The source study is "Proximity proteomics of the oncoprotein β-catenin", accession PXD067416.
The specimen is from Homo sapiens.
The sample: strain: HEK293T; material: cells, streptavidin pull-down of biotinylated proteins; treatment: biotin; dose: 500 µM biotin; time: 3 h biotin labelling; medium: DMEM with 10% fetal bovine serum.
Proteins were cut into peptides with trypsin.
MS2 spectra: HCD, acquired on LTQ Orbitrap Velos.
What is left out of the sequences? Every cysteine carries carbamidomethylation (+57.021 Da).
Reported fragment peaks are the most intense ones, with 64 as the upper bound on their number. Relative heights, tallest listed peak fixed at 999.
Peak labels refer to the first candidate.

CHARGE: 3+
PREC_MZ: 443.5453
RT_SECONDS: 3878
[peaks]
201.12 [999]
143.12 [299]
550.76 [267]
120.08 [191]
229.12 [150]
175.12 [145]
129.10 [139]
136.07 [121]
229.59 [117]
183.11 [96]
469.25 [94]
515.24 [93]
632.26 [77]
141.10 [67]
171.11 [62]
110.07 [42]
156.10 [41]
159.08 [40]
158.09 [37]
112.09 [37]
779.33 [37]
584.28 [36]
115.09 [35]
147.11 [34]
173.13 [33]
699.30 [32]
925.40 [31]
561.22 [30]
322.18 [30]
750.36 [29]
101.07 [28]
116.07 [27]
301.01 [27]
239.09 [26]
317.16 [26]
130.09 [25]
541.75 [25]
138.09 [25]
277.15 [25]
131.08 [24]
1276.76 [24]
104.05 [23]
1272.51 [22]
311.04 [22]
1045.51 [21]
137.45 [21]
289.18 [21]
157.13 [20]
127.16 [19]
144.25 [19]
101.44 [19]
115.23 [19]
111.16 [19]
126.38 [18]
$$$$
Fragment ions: 201.12 (a2); 550.76 (y9++); 120.08 (immonium F); 229.12 (b2); 175.12 (y1); 469.25 (y3); 515.24 (y8++); 159.08 (internal-AS); 158.09 (y1-NH3); 112.09 (immonium R-NH3); 584.28 (y4); 699.30 (y5); 322.18 (y2); 541.75 (y9-H2O++); 131.08 (internal-AS-CO)
Peptide call: DLASSRDDFFR (99%)
Modifications: none
Formula: C57H85N17O20
Precursor error: -1.2 ppm
Bonds covered: 7 of 10
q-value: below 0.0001
Taxon: Homo sapiens
Residues the ladder does not order: D1-L2, S4-R6